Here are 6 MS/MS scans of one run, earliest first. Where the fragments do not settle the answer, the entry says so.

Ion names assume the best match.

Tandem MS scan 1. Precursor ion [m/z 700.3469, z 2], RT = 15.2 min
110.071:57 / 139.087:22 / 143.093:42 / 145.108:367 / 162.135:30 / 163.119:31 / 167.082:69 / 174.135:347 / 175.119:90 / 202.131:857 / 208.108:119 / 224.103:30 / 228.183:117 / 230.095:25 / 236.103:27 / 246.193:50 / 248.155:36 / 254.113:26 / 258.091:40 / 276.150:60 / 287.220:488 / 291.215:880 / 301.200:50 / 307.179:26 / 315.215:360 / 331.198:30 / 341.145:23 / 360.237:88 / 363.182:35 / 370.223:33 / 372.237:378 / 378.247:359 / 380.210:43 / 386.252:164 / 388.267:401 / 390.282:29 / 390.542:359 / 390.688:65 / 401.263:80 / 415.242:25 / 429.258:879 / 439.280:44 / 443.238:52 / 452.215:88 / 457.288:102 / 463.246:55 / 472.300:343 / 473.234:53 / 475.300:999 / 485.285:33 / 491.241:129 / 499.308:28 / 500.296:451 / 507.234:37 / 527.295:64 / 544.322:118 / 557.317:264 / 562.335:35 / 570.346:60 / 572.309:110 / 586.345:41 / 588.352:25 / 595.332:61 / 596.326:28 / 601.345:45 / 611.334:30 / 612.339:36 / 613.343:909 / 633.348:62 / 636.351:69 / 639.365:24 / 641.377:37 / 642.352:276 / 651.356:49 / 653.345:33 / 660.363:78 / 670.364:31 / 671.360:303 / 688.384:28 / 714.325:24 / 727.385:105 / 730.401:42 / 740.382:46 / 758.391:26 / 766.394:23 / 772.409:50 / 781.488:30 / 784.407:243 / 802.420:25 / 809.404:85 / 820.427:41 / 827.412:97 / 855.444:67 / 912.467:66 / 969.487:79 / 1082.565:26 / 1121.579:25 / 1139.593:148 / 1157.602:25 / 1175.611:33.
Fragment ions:
tag ion	145.108
a1	174.135
b1	202.131
a2	287.220
y1	291.215
b2	315.215
y2-H2O	360.237
b3	372.237
y2	378.247
a4	401.263
b4	429.258
y3-H2O	457.288
a5	472.300
y3	475.300
b5	500.296
y4-H3PO4	544.322
b6	557.317
b7-H2O	596.326
precursor-H3PO4²⁺	651.356
b8-H2O	653.345
b8	671.360
a9	730.401
b9-H2O	740.382
b9	758.391
y8-H3PO4	802.420
b10-H3PO4	827.412
Best match: [iTRAQ4plex]-GLGGAGGGSS[Phospho]PSK[iTRAQ4plex] (confidence 0.90); [iTRAQ4plex]-GLGGAGGGS[Phospho]SPSK[iTRAQ4plex] (confidence 0.10)
The doubt is over which residue is modified.
PTMs: an iTRAQ 4-plex tag on the N-terminus, phosphorylation on S10 and an iTRAQ 4-plex tag on K13
Formula: C49[13C]6H95N16[15N]2O22P
Calculated monoisotopic mass: 1398.6748 Da
Precursor error: +3.2 ppm
Source protein: KICSTOR complex protein SZT2 (SZT2, Q5T011)
Organism: Homo sapiens
Measured neutral mass: 1398.679 Da

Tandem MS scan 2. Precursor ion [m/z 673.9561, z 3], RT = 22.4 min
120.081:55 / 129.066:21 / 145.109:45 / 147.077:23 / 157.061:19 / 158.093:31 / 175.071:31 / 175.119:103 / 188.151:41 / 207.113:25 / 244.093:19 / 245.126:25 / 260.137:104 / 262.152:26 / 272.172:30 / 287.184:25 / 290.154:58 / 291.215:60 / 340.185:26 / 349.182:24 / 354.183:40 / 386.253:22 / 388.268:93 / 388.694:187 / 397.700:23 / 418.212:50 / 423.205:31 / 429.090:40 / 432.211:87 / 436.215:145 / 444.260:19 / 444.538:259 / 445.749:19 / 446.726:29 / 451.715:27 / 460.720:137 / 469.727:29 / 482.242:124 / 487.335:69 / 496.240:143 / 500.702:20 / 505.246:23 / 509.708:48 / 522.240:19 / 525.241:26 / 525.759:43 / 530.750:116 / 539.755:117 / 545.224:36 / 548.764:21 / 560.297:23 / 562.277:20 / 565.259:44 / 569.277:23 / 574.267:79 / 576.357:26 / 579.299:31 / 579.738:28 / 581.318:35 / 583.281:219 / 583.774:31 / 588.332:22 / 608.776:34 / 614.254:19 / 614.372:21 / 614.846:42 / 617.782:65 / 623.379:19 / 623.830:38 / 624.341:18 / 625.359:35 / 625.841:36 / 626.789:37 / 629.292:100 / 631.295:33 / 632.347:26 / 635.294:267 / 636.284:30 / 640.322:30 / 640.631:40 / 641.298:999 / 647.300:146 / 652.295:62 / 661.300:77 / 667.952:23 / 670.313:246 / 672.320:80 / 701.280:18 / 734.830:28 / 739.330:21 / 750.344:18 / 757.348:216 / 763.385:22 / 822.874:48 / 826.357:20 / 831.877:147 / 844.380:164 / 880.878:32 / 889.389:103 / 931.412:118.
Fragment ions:
Imm-F	120.081
int GA	129.066
tag ion	145.109
int SS-CO	147.077
int SS-H2O	157.061
y1-NH3	158.093
int SS	175.071
y1	175.119
y2-NH3	245.126
b1	260.137
y2	262.152
b3²⁺	290.154
y3	349.182
b4²⁺	354.183
b5-H3PO4²⁺	388.694
b2	423.205
b6-H3PO4²⁺	432.211
y4	436.215
b7-H3PO4²⁺	460.720
b8-H3PO4²⁺	496.240
b7-H2O²⁺	500.702
b7²⁺	509.708
b9-H3PO4²⁺	539.755
b8²⁺	545.224
b3-NH3	562.277
b3	579.299
b9-H2O²⁺	579.738
y5	583.281
b11-H3PO4²⁺	626.789
precursor-H3PO4³⁺	641.298
precursor-H2O³⁺	667.952
y6	670.313
y7-H2O	739.330
y15-H3PO4²⁺	750.344
y7	757.348
y16-H3PO4²⁺	831.877
y8	844.380
y9	931.412
Best match: [iTRAQ4plex]-DYRQS[Phospho]SGASSSSFSSSR (confidence 0.70); [iTRAQ4plex]-DYRQSS[Phospho]GASSSSFSSSR (confidence 0.30)
The doubt is over which residue is modified.
Source protein: ATP-dependent RNA helicase DDX3X (DDX3X, O00571)
Organism: Homo sapiens
Measured neutral mass: 2018.846 Da

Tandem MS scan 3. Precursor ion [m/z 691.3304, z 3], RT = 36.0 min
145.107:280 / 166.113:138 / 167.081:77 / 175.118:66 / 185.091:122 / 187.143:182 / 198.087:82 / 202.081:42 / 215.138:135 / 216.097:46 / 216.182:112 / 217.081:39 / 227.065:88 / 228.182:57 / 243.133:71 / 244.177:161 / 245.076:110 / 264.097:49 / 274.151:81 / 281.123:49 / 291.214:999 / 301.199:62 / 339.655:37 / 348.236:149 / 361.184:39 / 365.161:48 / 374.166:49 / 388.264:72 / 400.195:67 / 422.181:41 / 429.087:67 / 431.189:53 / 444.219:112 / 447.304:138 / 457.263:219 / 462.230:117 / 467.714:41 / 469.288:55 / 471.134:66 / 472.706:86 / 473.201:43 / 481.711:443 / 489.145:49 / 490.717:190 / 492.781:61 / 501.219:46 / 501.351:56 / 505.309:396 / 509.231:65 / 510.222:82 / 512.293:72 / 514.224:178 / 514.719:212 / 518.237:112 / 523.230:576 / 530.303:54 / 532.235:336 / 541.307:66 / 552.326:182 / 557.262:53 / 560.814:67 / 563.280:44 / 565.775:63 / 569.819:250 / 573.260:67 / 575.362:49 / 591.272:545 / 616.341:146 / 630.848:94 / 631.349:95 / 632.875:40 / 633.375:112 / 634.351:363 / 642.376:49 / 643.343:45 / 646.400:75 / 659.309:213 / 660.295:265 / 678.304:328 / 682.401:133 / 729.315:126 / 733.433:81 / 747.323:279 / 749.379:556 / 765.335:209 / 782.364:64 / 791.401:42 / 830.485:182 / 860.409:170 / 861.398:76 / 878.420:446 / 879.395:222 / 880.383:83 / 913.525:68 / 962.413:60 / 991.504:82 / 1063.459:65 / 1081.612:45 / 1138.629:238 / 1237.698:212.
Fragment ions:
tag ion	145.107
int TI-CO	187.143
int NT-H2O	198.087
int SN	202.081
int TI	215.138
int NT	216.097
int ES	217.081
int ED-H2O	227.065
int IE	243.133
int ED	245.076
b1	274.151
y1	291.214
b2	361.184
b3-H2O	444.219
b3	462.230
int EDED	489.145
y3	505.309
a4	563.280
b4-H2O	573.260
b4	591.272
y4-H2O	616.341
y4	634.351
b5-H2O	660.295
b5	678.304
b6-H2O	747.323
y5	749.379
b6	765.335
y6-H2O	860.409
y6-H2O+i	861.398
y6	878.420
b8-H2O	962.413
y7	991.504
b9-H2O	1063.459
Best match: [iTRAQ4plex]-ESTESSNTTIEDEDVK[iTRAQ4plex] (confidence 0.99)
PTMs: an iTRAQ 4-plex tag on the N-terminus and an iTRAQ 4-plex tag on K16
Formula: C78[13C]6H138N20[15N]2O38
Calculated monoisotopic mass: 2070.9684 Da
Precursor error: +0.4 ppm
Source protein: Calcium/calmodulin-dependent protein kinase type II subunit delta (CAMK2D, Q13557)
Organism: Homo sapiens
Measured neutral mass: 2070.969 Da

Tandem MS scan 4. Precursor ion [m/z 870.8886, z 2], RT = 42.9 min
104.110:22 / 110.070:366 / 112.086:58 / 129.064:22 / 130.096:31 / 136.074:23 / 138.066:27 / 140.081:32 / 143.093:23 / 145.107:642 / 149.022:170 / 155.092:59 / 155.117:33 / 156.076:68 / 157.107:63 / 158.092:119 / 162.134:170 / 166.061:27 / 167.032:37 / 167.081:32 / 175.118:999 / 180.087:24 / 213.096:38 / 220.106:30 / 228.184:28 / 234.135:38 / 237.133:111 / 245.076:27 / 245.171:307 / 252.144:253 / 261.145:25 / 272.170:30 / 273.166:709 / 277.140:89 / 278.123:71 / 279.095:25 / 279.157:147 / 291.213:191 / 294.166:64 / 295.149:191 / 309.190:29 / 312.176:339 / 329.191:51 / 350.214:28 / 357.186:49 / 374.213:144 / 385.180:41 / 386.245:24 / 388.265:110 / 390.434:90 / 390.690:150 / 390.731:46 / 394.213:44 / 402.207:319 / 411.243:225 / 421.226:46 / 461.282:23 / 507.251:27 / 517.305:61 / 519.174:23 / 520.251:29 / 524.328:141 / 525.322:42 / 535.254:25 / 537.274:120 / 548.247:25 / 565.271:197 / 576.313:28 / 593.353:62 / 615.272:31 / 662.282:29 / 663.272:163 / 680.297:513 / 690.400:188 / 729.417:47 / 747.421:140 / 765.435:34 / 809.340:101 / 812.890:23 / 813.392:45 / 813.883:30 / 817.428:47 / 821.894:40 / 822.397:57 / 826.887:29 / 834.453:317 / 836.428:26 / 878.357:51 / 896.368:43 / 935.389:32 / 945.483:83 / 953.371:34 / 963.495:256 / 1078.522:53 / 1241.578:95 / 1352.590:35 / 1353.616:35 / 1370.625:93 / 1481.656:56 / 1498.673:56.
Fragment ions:
Imm-H	110.070
Imm-R-NH3	112.086
Imm-Y	136.074
tag ion	145.107
y1-H2O	157.107
y1-NH3	158.092
y1	175.118
int VH	237.133
int DE	245.076
a1	245.171
b1	273.166
int YD	279.095
y2-H2O	294.166
y2-NH3	295.149
y2	312.176
int IVH	350.214
a2	374.213
b2-NH3	385.180
y3-NH3	394.213
b2	402.207
y3	411.243
y4	524.328
a3	537.274
b3-NH3	548.247
b3	565.271
y5-H3PO4	593.353
b4-H2O	662.282
b4-NH3	663.272
b4	680.297
y6-H3PO4	690.400
y7-H3PO4	747.421
b5	809.340
precursor-H3PO4²⁺	821.894
precursor-H3PO4²⁺+i	822.397
y8-H3PO4	834.453
b6-H2O	878.357
b6	896.368
y9-H3PO4	963.495
y10-H3PO4	1078.522
y11-H3PO4	1241.578
y12-H3PO4	1370.625
Best match: [iTRAQ4plex]-QEYDESGPS[Phospho]IVHR (confidence 0.99)
PTMs: an iTRAQ 4-plex tag on the N-terminus and phosphorylation on S9
Formula: C68[13C]3H110N20[15N]O28P
Calculated monoisotopic mass: 1739.7638 Da
Precursor error: -0.6 ppm
Measured neutral mass: 1739.763 Da

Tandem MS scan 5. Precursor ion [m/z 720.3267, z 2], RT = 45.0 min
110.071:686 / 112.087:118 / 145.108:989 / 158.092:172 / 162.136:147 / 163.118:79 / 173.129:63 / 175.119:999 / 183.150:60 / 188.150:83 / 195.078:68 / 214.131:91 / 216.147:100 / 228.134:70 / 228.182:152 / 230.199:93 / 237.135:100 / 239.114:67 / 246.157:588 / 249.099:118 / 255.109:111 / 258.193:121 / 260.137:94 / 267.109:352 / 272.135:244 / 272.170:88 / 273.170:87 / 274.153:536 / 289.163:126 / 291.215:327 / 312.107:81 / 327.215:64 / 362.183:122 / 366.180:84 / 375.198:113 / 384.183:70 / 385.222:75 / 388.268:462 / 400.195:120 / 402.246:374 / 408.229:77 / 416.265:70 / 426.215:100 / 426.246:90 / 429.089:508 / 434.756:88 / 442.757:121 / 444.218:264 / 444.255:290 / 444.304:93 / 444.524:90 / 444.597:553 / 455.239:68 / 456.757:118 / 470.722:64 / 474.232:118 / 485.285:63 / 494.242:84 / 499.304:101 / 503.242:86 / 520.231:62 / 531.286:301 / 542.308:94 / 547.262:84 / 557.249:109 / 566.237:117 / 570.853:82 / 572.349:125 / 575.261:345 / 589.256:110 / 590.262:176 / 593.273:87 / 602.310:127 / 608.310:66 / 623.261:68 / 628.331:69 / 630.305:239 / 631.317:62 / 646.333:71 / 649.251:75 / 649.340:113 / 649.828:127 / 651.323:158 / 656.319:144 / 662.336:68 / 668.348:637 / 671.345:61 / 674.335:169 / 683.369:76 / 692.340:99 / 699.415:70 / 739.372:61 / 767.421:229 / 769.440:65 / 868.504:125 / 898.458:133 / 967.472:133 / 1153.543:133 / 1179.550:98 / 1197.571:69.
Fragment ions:
Imm-H	110.071
Imm-R-NH3	112.087
tag ion	145.108
y1-NH3	158.092
y1	175.119
a1	246.157
y2-NH3	272.135
b1	274.153
y2	289.163
int VHE	366.180
b2	375.198
y3-NH3	385.222
y3	402.246
b3-H3PO4	444.218
b7-H3PO4²⁺	470.722
int HELN	494.242
y4	531.286
b4-H3PO4	575.261
y5-NH3	651.323
y5	668.348
precursor-H3PO4²⁺	671.345
b5-H3PO4	674.335
y6	767.421
y7	898.458
y8-H3PO4	967.472
Best match: [iTRAQ4plex]-ETS[Phospho]MVHELNR (confidence 0.99)
PTMs: an iTRAQ 4-plex tag on the N-terminus and phosphorylation on S3
Formula: C53[13C]3H95N17[15N]O22PS
Calculated monoisotopic mass: 1438.6398 Da
Precursor error: -0.6 ppm
Source protein: Protein transport protein Sec61 subunit alpha isoform 1 (SEC61A1, P61619)
Organism: Homo sapiens
Measured neutral mass: 1438.639 Da

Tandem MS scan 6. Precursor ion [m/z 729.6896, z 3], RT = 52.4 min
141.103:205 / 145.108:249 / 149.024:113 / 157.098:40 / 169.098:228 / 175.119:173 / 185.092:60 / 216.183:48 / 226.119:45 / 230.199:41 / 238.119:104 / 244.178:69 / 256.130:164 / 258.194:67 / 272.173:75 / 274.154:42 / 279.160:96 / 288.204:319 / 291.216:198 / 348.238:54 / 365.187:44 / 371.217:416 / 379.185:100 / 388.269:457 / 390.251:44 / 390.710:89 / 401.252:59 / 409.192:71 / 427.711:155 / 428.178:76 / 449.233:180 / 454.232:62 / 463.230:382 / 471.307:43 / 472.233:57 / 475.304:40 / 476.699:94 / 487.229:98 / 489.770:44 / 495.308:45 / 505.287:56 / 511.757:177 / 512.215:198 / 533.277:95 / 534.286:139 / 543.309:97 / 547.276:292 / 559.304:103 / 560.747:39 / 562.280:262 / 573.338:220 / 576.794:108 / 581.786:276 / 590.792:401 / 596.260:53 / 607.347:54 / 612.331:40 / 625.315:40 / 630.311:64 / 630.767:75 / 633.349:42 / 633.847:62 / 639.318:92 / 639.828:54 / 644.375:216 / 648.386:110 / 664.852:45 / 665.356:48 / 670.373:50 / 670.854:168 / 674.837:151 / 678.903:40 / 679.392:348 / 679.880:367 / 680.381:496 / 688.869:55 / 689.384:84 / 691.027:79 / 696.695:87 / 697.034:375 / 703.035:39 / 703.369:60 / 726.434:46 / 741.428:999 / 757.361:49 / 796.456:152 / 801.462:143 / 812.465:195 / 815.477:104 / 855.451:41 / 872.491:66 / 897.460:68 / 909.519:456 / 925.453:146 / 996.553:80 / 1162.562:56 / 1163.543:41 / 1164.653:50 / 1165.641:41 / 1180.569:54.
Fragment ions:
int PA-CO	141.103
tag ion	145.108
int GV	157.098
int PA	169.098
y1	175.119
int SP	185.092
int PAG	226.119
int PAS-H2O	238.119
int PAS	256.130
b1	274.154
y2	288.204
y7²⁺	371.217
b5-H3PO4²⁺	379.185
b6-H3PO4²⁺	427.711
b5²⁺	428.178
int PAGVE	454.232
b7-H3PO4²⁺	463.230
b6²⁺	476.699
y10-H2O²⁺	489.770
b8-H3PO4²⁺	511.757
b7²⁺	512.215
b9-H3PO4²⁺	547.276
b8²⁺	560.747
y5	573.338
b10-H3PO4²⁺	590.792
b9²⁺	596.260
b11-H3PO4²⁺	639.318
b11-H3PO4²⁺+i	639.828
y6	644.375
b12-H3PO4²⁺	674.837
precursor-H3PO4³⁺	697.034
y7	741.428
b5-H3PO4	757.361
y8	812.465
y9	909.519
b7-H3PO4	925.453
y10	996.553
y12	1164.653
y12+i	1165.641
b10-H3PO4	1180.569
Best match: [iTRAQ4plex]-EES[Phospho]REPAPASPAPAGVEIR (confidence 0.99)
PTMs: an iTRAQ 4-plex tag on the N-terminus and phosphorylation on S3
Formula: C87[13C]3H148N26[15N]O34P
Calculated monoisotopic mass: 2186.0491 Da
Precursor error: -1.0 ppm
Source protein: Isoform LCRMP-4 of Dihydropyrimidinase-related protein 3 (DPYSL3, Q14195-2)
Organism: Homo sapiens
Measured neutral mass: 2186.047 Da

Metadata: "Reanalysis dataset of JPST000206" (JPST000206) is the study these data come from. The sample originates from Homo sapiens. Quantitative phosphoproteomics comparing a metastatic clone of the colorectal cancer cell line HCT116 with its non-metastatic parent clone. Experimental condition: strain: HCT116; material: cells; extract: IMAC phosphopeptide enrichment; itraq mix: metastatic clone (116, 117) and non-metastatic parent clone (114, 115). The proteins were cleaved with trypsin. Instrument for these spectra: LTQ Orbitrap Velos.